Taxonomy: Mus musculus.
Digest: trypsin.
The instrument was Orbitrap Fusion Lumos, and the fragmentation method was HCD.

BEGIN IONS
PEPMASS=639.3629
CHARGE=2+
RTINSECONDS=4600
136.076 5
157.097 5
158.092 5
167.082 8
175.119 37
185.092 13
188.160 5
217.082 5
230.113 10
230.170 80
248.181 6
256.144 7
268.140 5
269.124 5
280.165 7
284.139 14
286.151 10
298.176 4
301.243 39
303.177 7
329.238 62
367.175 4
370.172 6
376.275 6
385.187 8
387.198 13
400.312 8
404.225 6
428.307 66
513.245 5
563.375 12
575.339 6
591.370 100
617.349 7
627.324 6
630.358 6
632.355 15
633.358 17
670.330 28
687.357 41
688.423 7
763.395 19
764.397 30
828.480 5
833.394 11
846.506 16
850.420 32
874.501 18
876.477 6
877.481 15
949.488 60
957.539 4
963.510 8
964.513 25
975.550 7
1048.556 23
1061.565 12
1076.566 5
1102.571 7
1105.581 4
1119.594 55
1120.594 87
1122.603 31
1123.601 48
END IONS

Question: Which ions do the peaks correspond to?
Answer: 175.119 -> y1 +R | 303.177 -> y2 +Q | 404.225 -> y3 +T | 687.357 -> y5 +PW | 850.420 -> y6 +Y | 949.488 -> y7 +V | 329.238 -> b1 +(+229.16)-V | 428.307 -> b2 +V | 591.370 -> b3 +Y | 688.423 -> b4 +P | 874.501 -> b5 +W | 975.550 -> b6 +T | 158.092 -> y1-NH3 | 286.151 -> y2-NH3 | 387.198 -> y3-NH3 | 670.330 -> y5-NH3 | 833.394 -> y6-NH3 | 957.539 -> b6-H2O | 301.243 -> a1 | 400.312 -> a2 | 563.375 -> a3 | 846.506 -> a5 | 630.358 -> p-H2O^2 | 230.113 -> internal TQ | 256.144 -> internal PW-CO | 284.139 -> internal PW | 367.175 -> internal PWT-H2O | 385.187 -> internal PWT | 513.245 -> internal PWTQ | 136.076 -> imm. Y | 230.170 -> whole tag

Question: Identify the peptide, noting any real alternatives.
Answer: (+229.16)-VVYPWTQR
Confidence: 99%